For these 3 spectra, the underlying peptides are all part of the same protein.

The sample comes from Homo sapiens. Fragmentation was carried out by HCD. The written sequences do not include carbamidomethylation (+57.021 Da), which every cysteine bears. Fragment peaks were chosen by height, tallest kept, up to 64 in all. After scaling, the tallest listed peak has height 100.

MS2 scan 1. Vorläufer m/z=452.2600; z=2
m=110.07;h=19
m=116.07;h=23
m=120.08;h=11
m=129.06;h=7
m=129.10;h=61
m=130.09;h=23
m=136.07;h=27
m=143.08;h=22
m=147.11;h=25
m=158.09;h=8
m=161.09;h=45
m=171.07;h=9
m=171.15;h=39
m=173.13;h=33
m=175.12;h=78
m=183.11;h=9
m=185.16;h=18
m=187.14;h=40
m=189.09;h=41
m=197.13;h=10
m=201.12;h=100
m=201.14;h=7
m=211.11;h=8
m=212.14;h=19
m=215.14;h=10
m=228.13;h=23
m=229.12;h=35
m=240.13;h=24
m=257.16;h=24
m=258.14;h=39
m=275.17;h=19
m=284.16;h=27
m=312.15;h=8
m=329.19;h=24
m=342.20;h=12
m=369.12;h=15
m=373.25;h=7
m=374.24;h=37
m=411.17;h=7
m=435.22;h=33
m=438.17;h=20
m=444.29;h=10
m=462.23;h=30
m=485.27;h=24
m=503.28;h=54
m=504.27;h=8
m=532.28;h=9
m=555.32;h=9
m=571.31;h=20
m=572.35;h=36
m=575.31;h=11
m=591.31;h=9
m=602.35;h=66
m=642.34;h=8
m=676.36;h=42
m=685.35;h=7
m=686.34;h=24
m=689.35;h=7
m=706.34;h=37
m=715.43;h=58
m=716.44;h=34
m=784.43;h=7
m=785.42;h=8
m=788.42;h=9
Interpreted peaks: 147.11 is y1 +K; 275.17 is y2 +Q; 374.24 is y3 +V; 503.28 is y4 +E; 602.35 is y5 +V; 715.43 is y6 +L; 189.09 is b2 +TS; 129.10 is y1-H2O; 130.09 is y1-NH3; 257.16 is y2-H2O; 258.14 is y2-NH3; 485.27 is y4-H2O; 171.07 is b2-H2O; 284.16 is b3-H2O; 161.09 is a2; 342.20 is internal-LVE
Interpretation: TSLVEVQK (prob. 0.90)

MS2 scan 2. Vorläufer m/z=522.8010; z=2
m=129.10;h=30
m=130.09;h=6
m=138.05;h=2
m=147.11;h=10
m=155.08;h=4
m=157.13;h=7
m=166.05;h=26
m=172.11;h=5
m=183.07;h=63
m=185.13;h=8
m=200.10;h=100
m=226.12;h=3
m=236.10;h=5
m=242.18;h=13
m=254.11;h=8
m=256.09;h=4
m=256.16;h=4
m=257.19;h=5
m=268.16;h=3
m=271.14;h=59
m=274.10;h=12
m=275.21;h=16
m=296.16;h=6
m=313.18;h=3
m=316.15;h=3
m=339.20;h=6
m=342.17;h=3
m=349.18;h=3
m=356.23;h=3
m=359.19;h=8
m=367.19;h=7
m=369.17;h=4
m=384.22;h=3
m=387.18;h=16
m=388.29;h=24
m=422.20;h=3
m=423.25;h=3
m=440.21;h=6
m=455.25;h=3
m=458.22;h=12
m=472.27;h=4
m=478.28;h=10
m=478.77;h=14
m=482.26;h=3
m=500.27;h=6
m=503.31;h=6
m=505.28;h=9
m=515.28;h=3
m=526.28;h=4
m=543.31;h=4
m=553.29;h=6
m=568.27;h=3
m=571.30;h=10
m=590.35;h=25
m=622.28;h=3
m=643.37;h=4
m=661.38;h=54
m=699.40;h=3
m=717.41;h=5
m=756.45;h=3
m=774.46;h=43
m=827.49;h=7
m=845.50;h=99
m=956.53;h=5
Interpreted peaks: 147.11 is y1 +K; 275.21 is y2 +K; 388.29 is y3 +L; 503.31 is y4 +D; 590.35 is y5 +S; 661.38 is y6 +A; 774.46 is y7 +L; 845.50 is y8 +A; 423.25 is y8^2; 200.10 is b2 +AQ; 271.14 is b3 +A; 384.22 is b4 +L; 129.10 is y1-H2O; 130.09 is y1-NH3; 257.19 is y2-H2O; 643.37 is y6-H2O; 756.45 is y7-H2O; 827.49 is y8-H2O; 956.53 is y9-NH3; 478.28 is y9-H2O^2; 478.77 is y9-NH3^2; 183.07 is b2-NH3; 254.11 is b3-NH3; 367.19 is b4-NH3; 172.11 is a2; 356.23 is a4; 157.13 is internal-AL-CO; 185.13 is internal-AL; 242.18 is internal-LK; 256.09 is internal-ASD-H2O; 256.16 is internal-ALA; 274.10 is internal-ASD; 313.18 is internal-QAL; 316.15 is internal-SDL; 387.18 is internal-LASD
Interpretation: AQALASDLKK (prob. 0.99)

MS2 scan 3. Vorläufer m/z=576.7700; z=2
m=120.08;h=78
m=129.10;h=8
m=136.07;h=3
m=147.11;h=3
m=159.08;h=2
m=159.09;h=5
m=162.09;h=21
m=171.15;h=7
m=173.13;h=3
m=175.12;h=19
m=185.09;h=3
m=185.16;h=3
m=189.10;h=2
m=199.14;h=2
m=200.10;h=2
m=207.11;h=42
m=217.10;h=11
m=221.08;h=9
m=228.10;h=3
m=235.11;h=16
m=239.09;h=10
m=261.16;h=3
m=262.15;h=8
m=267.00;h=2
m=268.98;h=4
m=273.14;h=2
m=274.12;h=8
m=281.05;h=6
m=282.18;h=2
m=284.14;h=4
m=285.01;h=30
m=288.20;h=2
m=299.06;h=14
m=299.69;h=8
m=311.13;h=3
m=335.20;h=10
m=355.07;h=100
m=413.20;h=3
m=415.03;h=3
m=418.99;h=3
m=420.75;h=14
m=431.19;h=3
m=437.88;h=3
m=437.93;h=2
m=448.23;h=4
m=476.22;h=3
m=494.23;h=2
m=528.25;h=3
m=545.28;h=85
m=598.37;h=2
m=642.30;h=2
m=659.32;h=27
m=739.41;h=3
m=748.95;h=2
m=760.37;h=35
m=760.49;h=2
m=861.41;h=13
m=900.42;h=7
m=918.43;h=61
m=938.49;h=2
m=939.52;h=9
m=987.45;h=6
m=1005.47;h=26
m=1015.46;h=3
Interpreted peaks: 175.12 is y1 +R; 262.15 is y2 +S; 448.23 is y3 +W; 545.28 is y4 +P; 659.32 is y5 +N; 760.37 is y6 +T; 861.41 is y7 +T; 918.43 is y8 +G; 1005.47 is y9 +S; 235.11 is b2 +FS; 431.19 is y3-NH3; 528.25 is y4-NH3; 642.30 is y5-NH3; 900.42 is y8-H2O; 987.45 is y9-H2O; 217.10 is b2-H2O; 274.12 is b3-H2O; 207.11 is a2; 159.08 is internal-GT; 284.14 is internal-PW; 120.08 is Imm-F; 159.09 is Imm-W
Interpretation: FSGTTNPWSR (prob. 0.99)

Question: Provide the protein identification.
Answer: Testis-expressed protein 13A (TEX13A, Q9BXU3).

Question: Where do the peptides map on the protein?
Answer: AQALASDLKK (104-113), TSLVEVQK (134-141), FSGTTNPWSR (277-286).

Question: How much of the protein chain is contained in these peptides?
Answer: The peptides cover 28 of the 409 residues, i.e. 7%.